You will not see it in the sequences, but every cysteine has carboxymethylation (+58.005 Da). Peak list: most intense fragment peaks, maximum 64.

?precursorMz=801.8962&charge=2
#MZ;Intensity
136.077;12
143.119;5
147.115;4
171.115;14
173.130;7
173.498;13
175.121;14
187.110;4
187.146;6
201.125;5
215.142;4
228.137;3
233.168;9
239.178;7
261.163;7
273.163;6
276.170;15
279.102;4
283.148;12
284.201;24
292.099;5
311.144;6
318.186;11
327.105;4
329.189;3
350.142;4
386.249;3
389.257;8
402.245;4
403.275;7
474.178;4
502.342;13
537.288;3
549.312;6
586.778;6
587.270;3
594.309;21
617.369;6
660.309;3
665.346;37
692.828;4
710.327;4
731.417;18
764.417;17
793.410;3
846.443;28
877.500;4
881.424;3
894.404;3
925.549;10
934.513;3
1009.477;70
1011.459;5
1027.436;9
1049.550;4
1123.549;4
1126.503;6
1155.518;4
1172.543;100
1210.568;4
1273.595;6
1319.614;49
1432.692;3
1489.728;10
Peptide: IGLFYM(diox)DNDLITR 90%
Chemical formula: C71H111N17O23S; Matched intensity: 66%; Bonds covered: 12 of 12; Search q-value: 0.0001; Precursor neutral mass: 1601.778 Da; Stretches of unproven order: none
Fragment assignments: {"175.121": "y1", "276.170": "y2", "389.257": "y3", "502.342": "y4", "617.369": "y5", "731.417": "y6", "846.443": "y7", "1009.477": "y8", "1172.543": "y9", "586.778": "y9²⁺", "1319.614": "y10", "660.309": "y10²⁺", "1432.692": "y11", "1489.728": "y12", "171.115": "b2", "284.201": "b3", "1155.518": "y9-NH3", "143.119": "a2", "187.146": "internal-IT-CO", "215.142": "internal-IT", "233.168": "internal-LF-CO", "261.163": "internal-LF", "283.148": "internal-FY-CO", "311.144": "internal-FY", "318.186": "internal-GLF", "327.105": "internal-YM(diox)", "474.178": "internal-FYM(diox)", "136.077": "immonium Y"}

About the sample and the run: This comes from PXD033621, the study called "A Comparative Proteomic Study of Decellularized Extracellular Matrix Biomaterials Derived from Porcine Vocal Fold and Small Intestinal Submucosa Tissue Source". The sample derives from Sus scrofa. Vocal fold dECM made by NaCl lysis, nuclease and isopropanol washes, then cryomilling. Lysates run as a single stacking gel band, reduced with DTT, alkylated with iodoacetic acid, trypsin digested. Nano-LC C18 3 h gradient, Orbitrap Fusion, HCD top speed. The proteins underwent trypsin digestion. Data were collected on Orbitrap Fusion.